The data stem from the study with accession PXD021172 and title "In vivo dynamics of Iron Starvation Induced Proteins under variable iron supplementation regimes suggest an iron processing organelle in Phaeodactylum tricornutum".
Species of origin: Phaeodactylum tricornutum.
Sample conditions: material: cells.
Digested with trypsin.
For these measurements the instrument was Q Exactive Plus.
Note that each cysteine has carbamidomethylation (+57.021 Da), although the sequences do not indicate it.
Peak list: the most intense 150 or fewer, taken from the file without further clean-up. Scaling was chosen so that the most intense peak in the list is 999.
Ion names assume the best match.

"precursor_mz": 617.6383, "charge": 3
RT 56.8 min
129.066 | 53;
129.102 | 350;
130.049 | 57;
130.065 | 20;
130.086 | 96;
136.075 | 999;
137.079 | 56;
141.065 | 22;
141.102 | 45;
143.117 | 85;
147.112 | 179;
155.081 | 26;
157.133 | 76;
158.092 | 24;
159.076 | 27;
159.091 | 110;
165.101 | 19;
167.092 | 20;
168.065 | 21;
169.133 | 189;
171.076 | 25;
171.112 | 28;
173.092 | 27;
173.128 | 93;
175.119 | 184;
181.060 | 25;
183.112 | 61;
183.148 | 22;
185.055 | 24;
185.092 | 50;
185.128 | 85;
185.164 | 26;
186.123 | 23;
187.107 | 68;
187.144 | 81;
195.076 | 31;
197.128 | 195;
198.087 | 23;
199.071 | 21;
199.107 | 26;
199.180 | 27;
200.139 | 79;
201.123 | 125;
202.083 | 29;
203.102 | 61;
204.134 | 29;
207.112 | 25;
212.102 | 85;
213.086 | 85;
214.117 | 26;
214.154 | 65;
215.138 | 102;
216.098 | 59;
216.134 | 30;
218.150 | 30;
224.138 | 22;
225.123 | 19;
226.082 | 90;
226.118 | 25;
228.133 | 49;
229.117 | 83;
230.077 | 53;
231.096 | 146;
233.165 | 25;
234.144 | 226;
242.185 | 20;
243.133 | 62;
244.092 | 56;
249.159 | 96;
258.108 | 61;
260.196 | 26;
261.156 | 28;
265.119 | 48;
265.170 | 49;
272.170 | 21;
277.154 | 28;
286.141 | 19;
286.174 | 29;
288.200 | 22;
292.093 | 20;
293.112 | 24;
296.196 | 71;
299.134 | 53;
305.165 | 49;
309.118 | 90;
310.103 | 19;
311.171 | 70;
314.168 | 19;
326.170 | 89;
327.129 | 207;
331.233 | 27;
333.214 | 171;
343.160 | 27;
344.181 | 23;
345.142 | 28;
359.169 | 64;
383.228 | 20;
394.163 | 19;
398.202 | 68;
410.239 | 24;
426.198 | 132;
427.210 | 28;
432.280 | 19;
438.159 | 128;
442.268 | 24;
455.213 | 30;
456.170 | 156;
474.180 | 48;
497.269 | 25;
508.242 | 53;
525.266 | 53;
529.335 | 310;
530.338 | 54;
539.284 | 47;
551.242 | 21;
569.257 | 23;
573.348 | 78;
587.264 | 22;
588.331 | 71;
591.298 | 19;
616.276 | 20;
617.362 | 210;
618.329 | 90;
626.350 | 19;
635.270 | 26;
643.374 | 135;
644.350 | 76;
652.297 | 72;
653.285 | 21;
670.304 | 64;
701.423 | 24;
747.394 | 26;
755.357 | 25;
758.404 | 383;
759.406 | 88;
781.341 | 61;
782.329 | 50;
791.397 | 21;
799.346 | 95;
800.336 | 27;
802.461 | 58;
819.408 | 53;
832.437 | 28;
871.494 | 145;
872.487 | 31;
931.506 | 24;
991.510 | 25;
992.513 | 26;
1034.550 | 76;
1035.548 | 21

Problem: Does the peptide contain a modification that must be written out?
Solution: No modification to report.

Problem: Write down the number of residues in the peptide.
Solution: 16 amino acid residues.

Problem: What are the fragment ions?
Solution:
mz,ion
147.11,y1 +K
234.14,y2 +S
333.21,y3 +V
432.28,y4 +V
529.34,y5 +P
265.17,y5++
643.37,y6 +N
758.40,y7 +D
871.49,y8 +L
1034.55,y9 +Y
244.09,b2 +EN
345.14,b3 +T
474.18,b4 +E
587.26,b5 +L
129.10,y1-H2O
130.09,y1-NH3
216.13,y2-H2O
626.35,y6-NH3
226.08,b2-H2O
327.13,b3-H2O
456.17,b4-H2O
569.26,b5-H2O
670.30,b6-H2O
799.35,b7-H2O
800.34,b7-NH3
216.10,a2
169.13,internal PV-CO
187.11,internal VS
187.14,internal LT-CO
197.13,internal PV
201.12,internal LD-CO
202.08,internal DN-CO
203.10,internal TE-CO
212.10,internal NP
213.09,internal TE-H2O
215.14,internal LT
225.12,internal EL-H2O
229.12,internal LD
230.08,internal DN
231.10,internal TE
243.13,internal EL
249.16,internal YL-CO
265.12,internal EY-CO
277.15,internal YL
286.17,internal VVS
293.11,internal EY
296.20,internal PVV
311.17,internal NPV
326.17,internal TEL-H2O
343.16,internal LDN
344.18,internal TEL
383.23,internal PVVS
394.16,internal TEY
410.24,internal NPVV
426.20,internal DNPV
136.08,imm(Y)
137.08,imm(Y) isotope
530.34,y5 isotope
759.41,y7 isotope
1035.55,y9 isotope

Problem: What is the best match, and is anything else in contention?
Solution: ENTELTEYLDNPVVSK [99%]